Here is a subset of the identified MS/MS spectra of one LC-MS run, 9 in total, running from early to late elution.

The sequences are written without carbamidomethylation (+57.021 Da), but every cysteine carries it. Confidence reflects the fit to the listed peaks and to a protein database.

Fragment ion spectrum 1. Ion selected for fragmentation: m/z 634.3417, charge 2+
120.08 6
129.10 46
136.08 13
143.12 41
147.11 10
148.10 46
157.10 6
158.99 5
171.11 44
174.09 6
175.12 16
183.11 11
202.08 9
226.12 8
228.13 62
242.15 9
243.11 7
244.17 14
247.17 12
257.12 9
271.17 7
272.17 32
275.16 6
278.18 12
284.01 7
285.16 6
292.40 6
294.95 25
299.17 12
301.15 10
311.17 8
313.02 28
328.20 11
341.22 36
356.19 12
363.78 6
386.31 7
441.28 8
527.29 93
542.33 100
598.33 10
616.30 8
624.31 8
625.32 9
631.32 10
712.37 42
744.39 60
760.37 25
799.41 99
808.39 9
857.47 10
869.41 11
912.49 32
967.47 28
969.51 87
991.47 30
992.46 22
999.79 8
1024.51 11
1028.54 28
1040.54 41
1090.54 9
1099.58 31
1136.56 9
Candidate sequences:
- GAVAGLSNAPGTPR: near certain, 99%
Formula: C53H90N18O18
Intensity explained: 42%
Backbone bonds with an ion: 9 of 13
Precursor neutral mass: 1266.669 Da
Order not shown by the fragments: G1-V3, P10-T12
Assignments: y8 = 799.41, y5 = 527.29, y10 = 969.51, b3 = 228.13, y7 = 712.37, y11 = 1040.54, int VAGL = 341.22, y2 = 272.17, y9 = 912.49, y1 = 175.12, b5 = 356.19, b4 = 299.17, a5 = 328.20, y6 = 598.33, int AVA = 242.15, int APG = 226.12, a4 = 271.17

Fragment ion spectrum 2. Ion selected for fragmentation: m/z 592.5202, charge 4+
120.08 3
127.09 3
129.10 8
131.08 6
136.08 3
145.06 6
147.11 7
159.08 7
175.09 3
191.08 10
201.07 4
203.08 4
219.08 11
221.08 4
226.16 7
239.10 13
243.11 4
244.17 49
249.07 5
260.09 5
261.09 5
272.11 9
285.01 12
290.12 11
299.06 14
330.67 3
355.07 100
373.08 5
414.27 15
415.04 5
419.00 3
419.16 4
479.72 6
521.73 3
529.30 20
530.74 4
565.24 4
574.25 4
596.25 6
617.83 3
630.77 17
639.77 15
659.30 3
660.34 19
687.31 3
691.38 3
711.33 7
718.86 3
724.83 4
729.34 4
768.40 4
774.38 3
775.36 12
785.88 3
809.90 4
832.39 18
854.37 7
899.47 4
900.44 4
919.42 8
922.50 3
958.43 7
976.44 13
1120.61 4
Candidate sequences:
- MSAMEPHHVNGSLGSGDMDGLPK: near certain, 99%
Formula: C97H155N29O34S3
Intensity explained: 59%
Backbone bonds with an ion: 13 of 22
Precursor neutral mass: 2366.052 Da
Order not shown by the fragments: M1-S2, M4-G11, G20-L21
Assignments: y2 = 244.17, y5 = 529.30, y6 = 660.34, y8 = 832.39, b12-H2O++ = 630.77, y4 = 414.27, b12++ = 639.77, y10 = 976.44, y7 = 775.36, b3 = 290.12, b2 = 219.08, a2 = 191.08, b3-H2O = 272.11, y9 = 919.42, y1-H2O = 129.10, y2-H2O = 226.16, y1 = 147.11, y10-H2O = 958.43, int SA = 159.08, b17++ = 854.37, y10-H2O++ = 479.72, int GS = 145.06, int SA-CO = 131.08, b11++ = 596.25, int ME = 261.09, int SGD = 260.09, b2-H2O = 201.07, int SAME = 419.16, b14++ = 724.83, int AM = 203.08, y18-H2O++ = 900.44, b13-H2O++ = 687.31, int AM-CO = 175.09, y6++ = 330.67

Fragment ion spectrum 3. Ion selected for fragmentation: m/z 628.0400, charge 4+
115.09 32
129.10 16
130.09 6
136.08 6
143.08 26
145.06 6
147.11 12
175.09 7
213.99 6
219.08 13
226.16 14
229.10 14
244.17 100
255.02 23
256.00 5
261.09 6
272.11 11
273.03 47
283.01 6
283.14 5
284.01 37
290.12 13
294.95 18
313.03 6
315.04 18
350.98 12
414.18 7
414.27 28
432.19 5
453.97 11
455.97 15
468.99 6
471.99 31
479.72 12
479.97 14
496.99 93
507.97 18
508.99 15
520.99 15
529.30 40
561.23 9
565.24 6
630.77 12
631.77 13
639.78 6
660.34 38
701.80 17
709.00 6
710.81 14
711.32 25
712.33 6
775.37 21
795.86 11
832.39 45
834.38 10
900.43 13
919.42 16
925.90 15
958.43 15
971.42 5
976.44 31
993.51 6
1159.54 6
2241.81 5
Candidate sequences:
- AAMSAMEPHHVNGSLGSGDMDGLPK: near certain, 99%
Formula: C103H165N31O36S3
Intensity explained: 51%
Backbone bonds with an ion: 12 of 24
Precursor neutral mass: 2508.131 Da
Order not shown by the fragments: M3-A5, M6-S14, G22-L23
Assignments: y2 = 244.17, y8 = 832.39, y5 = 529.30, y6 = 660.34, a2 = 115.09, y10 = 976.44, y4 = 414.27, b2 = 143.08, y7 = 775.37, b14-H2O++ = 701.80, y1-H2O = 129.10, y9 = 919.42, y10-H2O = 958.43, b14++ = 710.81, y2-H2O = 226.16, int AMS = 290.12, y18-H2O++ = 900.43, int MS = 219.08, y10-H2O++ = 479.72, y1 = 147.11, b16++ = 795.86, int AMS-H2O = 272.11, b5-H2O = 414.18, int GS = 145.06, y1-NH3 = 130.09, int ME = 261.09, y12-NH3 = 1159.54, b5 = 432.19

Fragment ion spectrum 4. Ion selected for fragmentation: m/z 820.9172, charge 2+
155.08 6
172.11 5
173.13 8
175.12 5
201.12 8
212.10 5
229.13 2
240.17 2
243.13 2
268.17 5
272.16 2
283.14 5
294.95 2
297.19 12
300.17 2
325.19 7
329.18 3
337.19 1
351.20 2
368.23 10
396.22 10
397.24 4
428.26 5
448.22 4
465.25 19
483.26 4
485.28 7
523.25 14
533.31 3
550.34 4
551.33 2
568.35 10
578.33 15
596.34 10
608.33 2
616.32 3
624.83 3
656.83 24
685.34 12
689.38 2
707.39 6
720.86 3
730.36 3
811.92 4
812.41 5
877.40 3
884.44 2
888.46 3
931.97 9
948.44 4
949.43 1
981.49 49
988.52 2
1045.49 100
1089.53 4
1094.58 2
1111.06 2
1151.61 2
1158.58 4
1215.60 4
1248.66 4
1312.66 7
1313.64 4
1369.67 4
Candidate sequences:
- SLAGPGLPAM(+15.99)NMGPGVR: near certain, 99%
Formula: C69H117N21O21S2
Intensity explained: 78%
Backbone bonds with an ion: 13 of 16
Precursor neutral mass: 1639.820 Da
Order not shown by the fragments: S1-L2, P14-V16
Assignments: y10 = 1045.49, y10-CH4SO = 981.49, y13++ = 656.83, b6-H2O = 465.25, b7-H2O = 578.33, y10++ = 523.25, y14++ = 685.34, b7 = 596.34, a7 = 568.35, a2 = 173.13, b2 = 201.12, y13 = 1312.66, y5 = 485.28, int GPGL = 325.19, int GP = 155.08, int GPG = 212.10, y1 = 175.12, y4 = 428.26, precursor-NH3++ = 812.41, int PGL = 268.17, int AGPG = 283.14, y12 = 1215.60, b6 = 483.26, y14 = 1369.67, y13-CH4SO = 1248.66, y11 = 1158.58, precursor-H2O++ = 811.92, y9 = 948.44, y7 = 730.36, y6 = 616.32, y15++ = 720.86, y8 = 877.40, y13-CH4SO++ = 624.83, b4 = 329.18, b3 = 272.16, y9-CH4SO = 884.44, y11-CH4SO = 1094.58

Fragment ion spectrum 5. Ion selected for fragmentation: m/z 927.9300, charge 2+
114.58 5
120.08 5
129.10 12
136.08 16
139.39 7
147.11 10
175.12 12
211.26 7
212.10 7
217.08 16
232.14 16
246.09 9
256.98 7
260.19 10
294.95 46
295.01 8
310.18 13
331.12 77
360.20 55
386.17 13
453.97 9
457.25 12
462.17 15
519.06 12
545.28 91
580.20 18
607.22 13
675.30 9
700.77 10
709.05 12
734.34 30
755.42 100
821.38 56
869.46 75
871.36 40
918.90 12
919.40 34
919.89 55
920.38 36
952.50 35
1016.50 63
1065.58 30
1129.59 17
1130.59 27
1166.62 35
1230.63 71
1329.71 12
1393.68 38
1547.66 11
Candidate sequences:
- SENMYTIM(+15.99)NPIGQGAGR: near certain, 99%
Formula: C76H123N23O27S2
Intensity explained: 57%
Backbone bonds with an ion: 12 of 16
Precursor neutral mass: 1853.845 Da
Order not shown by the fragments: S1-E2, P10-I11, G12-Q13, G14-A15
Assignments: y8 = 755.42, y6 = 545.28, b3 = 331.12, y9 = 869.46, y12 = 1230.63, y10 = 1016.50, y4 = 360.20, y13 = 1393.68, y12-CH4SO = 1166.62, y11-CH4SO = 1065.58, y11 = 1129.59, b2 = 217.08, imm(Y) = 136.08, y2 = 232.14, b4 = 462.17, b5-H2O = 607.22, y1 = 175.12, int NM = 246.09, int NP = 212.10

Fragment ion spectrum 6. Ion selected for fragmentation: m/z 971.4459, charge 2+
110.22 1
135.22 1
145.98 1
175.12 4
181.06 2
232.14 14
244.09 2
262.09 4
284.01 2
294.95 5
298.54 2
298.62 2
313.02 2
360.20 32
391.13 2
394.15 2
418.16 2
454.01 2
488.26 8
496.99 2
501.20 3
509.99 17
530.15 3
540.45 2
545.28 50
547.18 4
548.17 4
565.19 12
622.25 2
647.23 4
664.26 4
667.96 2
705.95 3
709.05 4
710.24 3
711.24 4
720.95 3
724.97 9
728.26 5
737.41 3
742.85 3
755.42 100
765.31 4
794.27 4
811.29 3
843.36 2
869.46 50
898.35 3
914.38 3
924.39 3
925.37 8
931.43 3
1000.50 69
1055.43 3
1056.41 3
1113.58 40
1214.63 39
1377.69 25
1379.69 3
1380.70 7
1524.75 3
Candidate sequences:
- SSENM(+15.99)YTIMNPIGQGAGR: near certain, 99%
Formula: C79H128N24O29S2
Intensity explained: 79%
Backbone bonds with an ion: 12 of 17
Precursor neutral mass: 1940.877 Da
Order not shown by the fragments: S1-N4, P11-I12, G15-A16
Assignments: y8 = 755.42, y10 = 1000.50, y6 = 545.28, y9 = 869.46, y11 = 1113.58, y12 = 1214.63, y4 = 360.20, y13 = 1377.69, y2 = 232.14, b5 = 565.19, y5 = 488.26, b6 = 728.26, int NM(+15.99) = 262.09, y1 = 175.12, b6-NH3 = 711.24, b6-CH4SO = 664.26, b7-CH4SO = 765.31, b5-H2O = 547.18, b6-H2O = 710.24, b7-H2O = 811.29, b9-NH3 = 1056.41, int EN = 244.09, int ENM(+15.99) = 391.13, b4 = 418.16

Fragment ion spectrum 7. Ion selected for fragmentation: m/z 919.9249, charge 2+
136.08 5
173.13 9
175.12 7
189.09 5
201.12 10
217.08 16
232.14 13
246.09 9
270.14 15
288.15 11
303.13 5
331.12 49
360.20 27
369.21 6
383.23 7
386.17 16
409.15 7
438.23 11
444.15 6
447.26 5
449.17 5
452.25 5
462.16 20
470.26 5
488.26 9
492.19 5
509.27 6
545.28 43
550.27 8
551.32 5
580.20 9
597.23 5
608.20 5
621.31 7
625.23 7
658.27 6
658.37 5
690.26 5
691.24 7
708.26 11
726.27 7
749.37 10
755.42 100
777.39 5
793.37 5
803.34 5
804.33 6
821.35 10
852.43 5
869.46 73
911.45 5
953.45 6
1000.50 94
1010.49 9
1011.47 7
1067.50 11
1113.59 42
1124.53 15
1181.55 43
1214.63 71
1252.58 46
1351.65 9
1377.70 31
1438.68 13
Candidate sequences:
- SENMYTIMNPIGQGAGR: very likely, 90%
Formula: C76H123N23O26S2
Intensity explained: 66%
Backbone bonds with an ion: 14 of 16
Precursor neutral mass: 1837.835 Da
Order not shown by the fragments: S1-E2, G14-A15
Assignments: y8 = 755.42, y10 = 1000.50, y9 = 869.46, y12 = 1214.63, b3 = 331.12, y6 = 545.28, y11 = 1113.59, y13 = 1377.70, y4 = 360.20, b4 = 462.16, b2 = 217.08, y2 = 232.14, b6-H2O = 708.26, b7-H2O = 821.35, int NM = 246.09, y5 = 488.26, b6 = 726.27, b5 = 625.23, int NMY = 409.15, y1 = 175.12, b4-H2O = 444.15, y9-NH3 = 852.43, a5 = 597.23, y7 = 658.37, a2 = 189.09, b5-NH3 = 608.20, imm(Y) = 136.08, a3 = 303.13

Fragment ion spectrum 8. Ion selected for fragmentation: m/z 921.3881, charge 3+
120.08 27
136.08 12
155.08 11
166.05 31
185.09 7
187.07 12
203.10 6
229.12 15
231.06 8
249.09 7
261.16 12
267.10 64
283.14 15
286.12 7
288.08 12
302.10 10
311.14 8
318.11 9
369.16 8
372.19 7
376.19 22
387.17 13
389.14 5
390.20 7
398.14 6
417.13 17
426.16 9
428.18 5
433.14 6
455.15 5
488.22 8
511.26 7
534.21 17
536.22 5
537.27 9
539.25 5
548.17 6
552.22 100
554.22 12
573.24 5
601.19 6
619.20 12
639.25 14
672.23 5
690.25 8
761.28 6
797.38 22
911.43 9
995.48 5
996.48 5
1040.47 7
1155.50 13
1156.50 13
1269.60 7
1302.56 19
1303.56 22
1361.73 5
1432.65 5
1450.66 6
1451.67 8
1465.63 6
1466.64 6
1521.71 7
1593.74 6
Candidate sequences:
- DDGEMAAAGTFLHPFPSESYSPGMTM(+15.99): very likely, 90%
Formula: C119H172N28O42S3
Intensity explained: 56%
Backbone bonds with an ion: 12 of 25
Precursor neutral mass: 2761.142 Da
Order not shown by the fragments: G9-Y20, P22-G23
Assignments: y5 = 552.22, y2 = 267.10, y1 = 166.05, imm(F) = 120.08, b4 = 417.13, y5-H2O = 534.21, y6 = 639.25, int PGMT = 387.17, int GE = 187.07, imm(Y) = 136.08, b6 = 619.20, b3 = 288.08, int PG = 155.08, int DGE = 302.10, int GEM = 318.11, b2 = 231.06, b7 = 690.25, int PGM = 286.12, int PS = 185.09, y2-H2O = 249.09, y2-CH4SO = 203.10, int DGEM = 433.14, y3 = 398.14, b6-H2O = 601.19, b5 = 548.17, b8 = 761.28, b7-H2O = 672.23

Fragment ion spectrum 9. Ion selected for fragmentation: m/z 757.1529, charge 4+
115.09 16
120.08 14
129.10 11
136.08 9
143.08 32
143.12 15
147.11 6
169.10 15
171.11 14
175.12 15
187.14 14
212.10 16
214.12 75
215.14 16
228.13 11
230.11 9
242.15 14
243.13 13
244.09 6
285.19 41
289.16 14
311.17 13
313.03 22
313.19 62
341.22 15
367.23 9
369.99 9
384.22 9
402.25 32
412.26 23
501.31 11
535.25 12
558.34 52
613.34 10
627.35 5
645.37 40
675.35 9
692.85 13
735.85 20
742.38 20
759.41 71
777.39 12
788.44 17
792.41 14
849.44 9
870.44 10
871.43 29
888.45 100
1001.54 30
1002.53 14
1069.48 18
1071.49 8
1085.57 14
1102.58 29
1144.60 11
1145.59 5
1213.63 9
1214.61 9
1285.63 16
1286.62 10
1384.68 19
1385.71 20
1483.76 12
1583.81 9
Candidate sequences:
- AAAVVAEEDTELRDLLVQTLENSGVLNR: near certain, 99%
Formula: C128H217N37O47
Intensity explained: 72%
Backbone bonds with an ion: 16 of 27
Precursor neutral mass: 3024.582 Da
Order not shown by the fragments: A6-D14, L16-Q18
Assignments: y8 = 888.45, b3 = 214.12, y7 = 759.41, b4 = 313.19, y5 = 558.34, a4 = 285.19, y6 = 645.37, y3 = 402.25, b2 = 143.08, y9 = 1001.54, y10 = 1102.58, y8-NH3 = 871.43, b5 = 412.26, y7-NH3 = 742.38, b14++ = 735.85, int QT-H2O = 212.10, int TL = 215.14, a2 = 115.09, int LVQ = 341.22, y1 = 175.12, int AV-CO = 143.12, int TL-CO = 187.14, b15++ = 792.41, int AAV = 242.15, int AV = 171.11, y2 = 289.16, int EL = 243.13, y4 = 501.31, int VQ = 228.13, y8-H2O = 870.44, int QT = 230.11, int GVLN = 384.22, y11-NH3 = 1213.63, int EN = 244.09, y6-H2O = 627.35

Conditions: The sample is from Homo sapiens. Fragmented using HCD.